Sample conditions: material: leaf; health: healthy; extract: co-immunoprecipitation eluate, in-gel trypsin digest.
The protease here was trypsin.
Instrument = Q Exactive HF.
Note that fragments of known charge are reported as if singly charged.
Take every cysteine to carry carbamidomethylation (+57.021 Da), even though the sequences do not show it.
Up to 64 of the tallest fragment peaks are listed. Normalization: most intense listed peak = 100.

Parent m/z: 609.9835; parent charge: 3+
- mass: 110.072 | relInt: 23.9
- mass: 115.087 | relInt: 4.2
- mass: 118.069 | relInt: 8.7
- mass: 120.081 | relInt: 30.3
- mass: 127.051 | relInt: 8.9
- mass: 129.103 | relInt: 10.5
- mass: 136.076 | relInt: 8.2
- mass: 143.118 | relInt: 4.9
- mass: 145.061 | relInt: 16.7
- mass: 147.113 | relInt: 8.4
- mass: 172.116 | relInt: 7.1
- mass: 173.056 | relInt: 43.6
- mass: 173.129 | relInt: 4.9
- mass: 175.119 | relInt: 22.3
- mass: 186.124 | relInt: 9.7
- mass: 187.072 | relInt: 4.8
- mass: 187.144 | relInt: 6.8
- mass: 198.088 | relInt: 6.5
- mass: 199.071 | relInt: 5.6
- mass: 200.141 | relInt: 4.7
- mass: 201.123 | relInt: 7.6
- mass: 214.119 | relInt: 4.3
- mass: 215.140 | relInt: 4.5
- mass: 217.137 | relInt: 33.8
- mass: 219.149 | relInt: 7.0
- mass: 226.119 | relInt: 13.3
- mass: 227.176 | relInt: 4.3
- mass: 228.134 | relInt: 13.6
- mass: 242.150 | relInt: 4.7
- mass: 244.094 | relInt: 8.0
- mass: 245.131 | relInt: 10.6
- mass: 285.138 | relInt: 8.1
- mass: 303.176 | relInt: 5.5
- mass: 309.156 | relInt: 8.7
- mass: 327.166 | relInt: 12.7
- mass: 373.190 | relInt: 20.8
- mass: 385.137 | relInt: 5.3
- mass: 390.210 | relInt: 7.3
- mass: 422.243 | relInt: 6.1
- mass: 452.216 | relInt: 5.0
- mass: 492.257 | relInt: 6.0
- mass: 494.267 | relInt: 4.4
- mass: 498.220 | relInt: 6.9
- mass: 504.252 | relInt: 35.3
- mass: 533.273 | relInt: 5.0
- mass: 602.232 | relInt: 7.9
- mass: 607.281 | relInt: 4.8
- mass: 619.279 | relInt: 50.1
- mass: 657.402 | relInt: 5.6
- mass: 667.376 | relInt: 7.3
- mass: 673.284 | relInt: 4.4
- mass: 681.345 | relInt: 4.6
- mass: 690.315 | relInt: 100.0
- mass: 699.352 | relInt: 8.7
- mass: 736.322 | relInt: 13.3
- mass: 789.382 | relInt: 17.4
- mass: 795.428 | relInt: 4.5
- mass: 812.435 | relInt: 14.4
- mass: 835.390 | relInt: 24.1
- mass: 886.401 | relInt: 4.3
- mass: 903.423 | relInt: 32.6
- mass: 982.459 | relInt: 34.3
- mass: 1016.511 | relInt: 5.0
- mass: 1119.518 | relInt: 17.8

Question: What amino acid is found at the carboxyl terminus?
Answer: Residue: arginine (R).

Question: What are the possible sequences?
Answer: MIQPQTLLNVADNSGAR
P(correct): 99%
Not ruled out: none found

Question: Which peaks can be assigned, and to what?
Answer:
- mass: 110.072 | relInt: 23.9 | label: n/a
- mass: 115.087 | relInt: 4.2 | label: n/a
- mass: 118.069 | relInt: 8.7 | label: n/a
- mass: 120.081 | relInt: 30.3 | label: n/a
- mass: 127.051 | relInt: 8.9 | label: internal SG-H2O
- mass: 129.103 | relInt: 10.5 | label: n/a
- mass: 136.076 | relInt: 8.2 | label: n/a
- mass: 143.118 | relInt: 4.9 | label: n/a
- mass: 145.061 | relInt: 16.7 | label: internal SG
- mass: 147.113 | relInt: 8.4 | label: n/a
- mass: 172.116 | relInt: 7.1 | label: n/a
- mass: 173.056 | relInt: 43.6 | label: n/a
- mass: 173.129 | relInt: 4.9 | label: n/a
- mass: 175.119 | relInt: 22.3 | label: y1
- mass: 186.124 | relInt: 9.7 | label: internal NV-CO
- mass: 187.072 | relInt: 4.8 | label: internal AD
- mass: 187.144 | relInt: 6.8 | label: internal TL-CO
- mass: 198.088 | relInt: 6.5 | label: n/a
- mass: 199.071 | relInt: 5.6 | label: n/a
- mass: 200.141 | relInt: 4.7 | label: internal LN-CO
- mass: 201.123 | relInt: 7.6 | label: n/a
- mass: 214.119 | relInt: 4.3 | label: internal NV
- mass: 215.140 | relInt: 4.5 | label: internal TL
- mass: 217.137 | relInt: 33.8 | label: a2
- mass: 219.149 | relInt: 7.0 | label: n/a
- mass: 226.119 | relInt: 13.3 | label: internal QP
- mass: 227.176 | relInt: 4.3 | label: internal LL
- mass: 228.134 | relInt: 13.6 | label: internal LN
- mass: 242.150 | relInt: 4.7 | label: internal IQ
- mass: 244.094 | relInt: 8.0 | label: n/a
- mass: 245.131 | relInt: 10.6 | label: b2
- mass: 285.138 | relInt: 8.1 | label: n/a
- mass: 303.176 | relInt: 5.5 | label: y3
- mass: 309.156 | relInt: 8.7 | label: internal PQT-H2O
- mass: 327.166 | relInt: 12.7 | label: internal PQT
- mass: 373.190 | relInt: 20.8 | label: b3
- mass: 385.137 | relInt: 5.3 | label: n/a
- mass: 390.210 | relInt: 7.3 | label: y4
- mass: 422.243 | relInt: 6.1 | label: n/a
- mass: 452.216 | relInt: 5.0 | label: y9²⁺
- mass: 492.257 | relInt: 6.0 | label: n/a
- mass: 494.267 | relInt: 4.4 | label: n/a
- mass: 498.220 | relInt: 6.9 | label: n/a
- mass: 504.252 | relInt: 35.3 | label: y5
- mass: 533.273 | relInt: 5.0 | label: n/a
- mass: 602.232 | relInt: 7.9 | label: n/a
- mass: 607.281 | relInt: 4.8 | label: n/a
- mass: 619.279 | relInt: 50.1 | label: y6
- mass: 657.402 | relInt: 5.6 | label: n/a
- mass: 667.376 | relInt: 7.3 | label: internal PQTLLN
- mass: 673.284 | relInt: 4.4 | label: y7-NH3
- mass: 681.345 | relInt: 4.6 | label: b6-H2O
- mass: 690.315 | relInt: 100.0 | label: y7
- mass: 699.352 | relInt: 8.7 | label: b6
- mass: 736.322 | relInt: 13.3 | label: n/a
- mass: 789.382 | relInt: 17.4 | label: y8
- mass: 795.428 | relInt: 4.5 | label: n/a
- mass: 812.435 | relInt: 14.4 | label: b7
- mass: 835.390 | relInt: 24.1 | label: n/a
- mass: 886.401 | relInt: 4.3 | label: y9-NH3
- mass: 903.423 | relInt: 32.6 | label: y9
- mass: 982.459 | relInt: 34.3 | label: n/a
- mass: 1016.511 | relInt: 5.0 | label: y10
- mass: 1119.518 | relInt: 17.8 | label: n/a

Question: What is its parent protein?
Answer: Large ribosomal subunit protein uL14c (rpl14, B3TN86), residues 1 to 17.

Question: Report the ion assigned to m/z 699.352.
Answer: Identity of m/z 699.352: b6 - the first 6 residues (MIQPQT), charge 1+.